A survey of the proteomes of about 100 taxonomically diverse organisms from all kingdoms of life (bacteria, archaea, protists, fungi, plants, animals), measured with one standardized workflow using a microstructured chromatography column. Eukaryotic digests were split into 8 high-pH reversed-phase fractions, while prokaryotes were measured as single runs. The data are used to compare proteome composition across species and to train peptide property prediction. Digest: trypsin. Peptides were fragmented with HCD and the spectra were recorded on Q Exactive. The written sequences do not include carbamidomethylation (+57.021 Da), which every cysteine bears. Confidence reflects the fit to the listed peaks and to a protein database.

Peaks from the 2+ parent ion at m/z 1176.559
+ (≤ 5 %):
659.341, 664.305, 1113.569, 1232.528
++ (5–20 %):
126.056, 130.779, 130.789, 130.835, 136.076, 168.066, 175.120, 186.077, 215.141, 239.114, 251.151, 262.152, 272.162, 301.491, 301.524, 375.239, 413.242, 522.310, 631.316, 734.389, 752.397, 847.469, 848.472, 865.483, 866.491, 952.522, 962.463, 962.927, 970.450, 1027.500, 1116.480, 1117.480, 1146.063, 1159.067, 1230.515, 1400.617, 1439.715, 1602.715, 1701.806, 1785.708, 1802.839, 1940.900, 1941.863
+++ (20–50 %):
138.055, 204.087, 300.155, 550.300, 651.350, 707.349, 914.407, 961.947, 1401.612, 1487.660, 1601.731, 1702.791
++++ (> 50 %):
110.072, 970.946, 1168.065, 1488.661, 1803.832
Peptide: [Acetyl]-SGLLHTTLSGLNSDSYCEISR [high, 99%]
Chemical formula: C98H158N28O37S | Monoisotopic mass: 2351.1063 Da | Explained intensity: 55% | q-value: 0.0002 | Neutral mass: 2351.103 Da
Ions assigned:
imm. H: 110.072
imm. Y: 136.076
y_1: 175.120
int(TL): 215.141
int(HT): 239.114
int(LH): 251.151
y_2: 262.152
a_3: 272.162
b_3: 300.155
y_3: 375.239
b_4: 413.242
a_5: 522.310
b_5: 550.300
b_6: 651.350
y_5: 664.305
b_7-18: 734.389
b_7: 752.397
b_8-18: 847.469
b_8: 865.483
y_7: 914.407
b_9: 952.522
y_17-17(2+): 961.947
y_17(2+): 970.450
y_9: 1116.480
y_9 13C: 1117.480
parent-17(2+): 1168.065
y_10: 1230.515
y_12: 1400.617
y_13: 1487.660
y_13 13C: 1488.661
y_15: 1701.806
y_16: 1802.839